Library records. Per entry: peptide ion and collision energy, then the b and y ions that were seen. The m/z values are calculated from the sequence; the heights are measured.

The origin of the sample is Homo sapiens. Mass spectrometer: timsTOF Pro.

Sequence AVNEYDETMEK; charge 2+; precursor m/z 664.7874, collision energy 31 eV
1044.42	100 <y8>
1158.46	100 <y9>
285.16	69 <b3>
915.38	69 <y7>
922.38	66 <b8>
821.33	49 <b7>
752.31	47 <y6>

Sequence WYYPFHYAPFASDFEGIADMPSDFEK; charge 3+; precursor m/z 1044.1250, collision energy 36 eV
853.38	100 <y7>
576.77	97 <y10^2>
722.34	72 <y6>
961.41	72 <b15^2>
1046.47	70 <b17^2>
722.33	68 <b11^2>
1485.66	68 <y13>
968.40	61 <y8>
1209.55	52 <y11>
989.93	39 <b16^2>
1205.02	37 <b20^2>
1039.44	33 <y9>
605.28	31 <y11^2>
1081.99	29 <b18^2>
844.36	26 <y15^2>
1128.49	26 <b8>

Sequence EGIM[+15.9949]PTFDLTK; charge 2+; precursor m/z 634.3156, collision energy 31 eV
821.44	100 <y7>
968.48	12 <y8>
300.16	11 <b3>
248.16	8 <y2>
447.19	8 <b4>
724.39	7 <y6>
623.34	5 <y5>
544.24	5 <b5>
361.24	4 <y3>
476.27	4 <y4>
1138.58	4 <y10>
792.36	3 <b7>
907.39	3 <b8>
1121.52	3 <b10>
645.29	3 <b6>
1081.56	1 <y9>
1020.47	1 <b9>

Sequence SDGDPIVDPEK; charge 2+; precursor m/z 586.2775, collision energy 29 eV
373.21	100 <y3>
700.39	74 <y6>
375.11	72 <b4>
587.30	70 <y5>
684.32	66 <b7>
260.09	65 <b3>
585.25	65 <b6>
969.49	53 <y9>
1084.52	53 <y10>
797.44	36 <y7>
912.47	28 <y8>
488.24	23 <y4>

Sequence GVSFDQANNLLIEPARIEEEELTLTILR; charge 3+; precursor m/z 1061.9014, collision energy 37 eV
1275.71	100 <y22^2>
956.52	73 <y16^2>
892.00	58 <y15^2>
1069.61	57 <y18^2>
1178.08	53 <b21^2>
401.29	52 <y3>
1013.06	52 <y17^2>
1470.79	52 <y25^2>
506.22	45 <b5>
1049.03	41 <b19^2>
716.47	39 <y6>
502.33	35 <y4>
634.28	32 <b6>
807.96	32 <y13^2>
615.42	23 <y5>
958.59	23 <y8>
1401.70	20 <b13>
705.32	20 <b7>
819.36	15 <b8>

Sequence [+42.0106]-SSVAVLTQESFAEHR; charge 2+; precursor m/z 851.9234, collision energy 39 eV
316.15	100 <b3>
486.26	93 <b5>
1003.46	83 <y8>
875.40	82 <y7>
1104.51	63 <y9>
659.33	56 <y5>
441.22	43 <y3>
746.36	41 <y6>
312.18	40 <y2>
1217.59	39 <y10>
599.34	36 <b6>
512.26	34 <y4>
828.45	31 <b8>
217.08	29 <b2>
700.39	27 <b7>
957.49	27 <b9>
1528.73	18 <b14>
387.19	18 <b4>
1391.67	18 <b13>
1316.66	17 <y11>
1044.52	15 <b10>
1387.70	7 <y12>

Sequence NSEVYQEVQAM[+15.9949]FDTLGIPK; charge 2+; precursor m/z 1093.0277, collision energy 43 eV
527.36	100 <y5>
593.26	52 <b5>
850.36	52 <b7>
890.50	42 <y8>
949.43	39 <b8>
414.27	37 <y4>
1236.63	26 <y11>

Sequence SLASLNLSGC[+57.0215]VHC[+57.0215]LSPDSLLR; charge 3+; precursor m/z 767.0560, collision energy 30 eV
472.28	100 <b5>
914.45	81 <y16^2>
700.33	76 <b13^2>
1014.50	76 <y18^2>
757.37	75 <y13^2>
1003.49	69 <b10>
699.40	65 <b7>
1050.02	63 <y19^2>
970.99	58 <y17^2>
787.43	57 <y7>
857.42	53 <y15^2>
800.88	46 <y14^2>
272.16	45 <b3>
700.40	42 <y6>
1102.56	41 <b11>
906.42	38 <b17^2>
648.84	29 <y11^2>
1060.55	24 <y9>
586.32	20 <b6>